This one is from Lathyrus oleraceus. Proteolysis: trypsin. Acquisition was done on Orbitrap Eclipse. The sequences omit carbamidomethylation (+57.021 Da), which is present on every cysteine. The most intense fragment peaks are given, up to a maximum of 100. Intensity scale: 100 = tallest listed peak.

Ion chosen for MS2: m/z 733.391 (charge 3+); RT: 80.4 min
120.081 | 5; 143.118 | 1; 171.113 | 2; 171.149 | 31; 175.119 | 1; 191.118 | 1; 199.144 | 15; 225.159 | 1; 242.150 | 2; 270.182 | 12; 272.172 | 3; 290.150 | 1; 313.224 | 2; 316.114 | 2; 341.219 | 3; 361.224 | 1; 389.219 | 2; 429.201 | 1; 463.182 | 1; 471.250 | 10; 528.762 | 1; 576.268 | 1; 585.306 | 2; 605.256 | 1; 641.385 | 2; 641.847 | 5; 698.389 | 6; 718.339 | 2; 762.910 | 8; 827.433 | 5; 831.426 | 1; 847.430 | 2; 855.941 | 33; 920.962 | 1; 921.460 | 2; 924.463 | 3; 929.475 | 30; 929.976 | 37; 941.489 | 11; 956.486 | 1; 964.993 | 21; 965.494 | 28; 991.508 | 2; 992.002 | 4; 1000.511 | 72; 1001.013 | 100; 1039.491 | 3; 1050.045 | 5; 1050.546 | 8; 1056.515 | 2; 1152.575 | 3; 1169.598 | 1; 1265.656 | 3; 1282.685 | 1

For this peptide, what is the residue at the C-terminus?
Arginine, written R.

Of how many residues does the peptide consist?
20 residues long.

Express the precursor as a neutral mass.
2197.151 Da, found by subtracting 1.00728 from the m/z and multiplying the difference by 3.

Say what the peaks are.
175.119: y1 +R; 272.172: y2 +P; 641.385: y5 +VNR; 941.489: y8 +NGE; 471.250: y8^2+; 1056.515: y9 +D; 528.762: y9^2+; 1169.598: y10 +L; 585.306: y10^2+; 1282.685: y11 +L; 641.847: y11^2+; 698.389: y12^2+ +I; 762.910: y13^2+ +E; 855.941: y15^2+ +GE; 929.475: y16^2+ +F; 964.993: y17^2+ +A; 1000.511: y18^2+ +A; 1050.045: y19^2+ +V; 199.144: b2 +VV; 270.182: b3 +A; 341.219: b4 +A; 924.463: y8-NH3; 1039.491: y9-NH3; 1152.575: y10-NH3; 1265.656: y11-NH3; 847.430: y15-NH3^2+; 920.962: y16-NH3^2+; 956.486: y17-NH3^2+; 991.508: y18-H2O^2+; 992.002: y18-NH3^2+; 171.149: a2; 313.224: a4; 143.118: VA-CO internal; 171.113: VA internal; 242.150: VAA internal; 290.150: AAF internal; 316.114: GEE internal; 389.219: VAAF internal; 429.201: GEEI internal; 463.182: FGEE internal; 120.081: imm(F); 921.460: y16-NH3^2+ M+1; 929.976: y16^2+ M+1; 965.494: y17^2+ M+1; 1001.013: y18^2+ M+1; 1050.546: y19^2+ M+1

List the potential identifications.
1. VVAAFGEEILLDNGEVNRPR, probability 99%

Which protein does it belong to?
HMA domain-containing protein (KIW84_031001, A0A9D5AWY6, Pisum sativum), residues 49 to 68.

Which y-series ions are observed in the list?
y1, y2, y5, y8, y9, y10, y11, y12, y13, y15, y16, y17, y18 and y19.

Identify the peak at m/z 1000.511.
The ion y18^2+ gives the peak at m/z 1000.511; it corresponds to the last 18 residues (AAFGEEILLDNGEVNRPR), charge 2+.

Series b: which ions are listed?
b2, b3 and b4.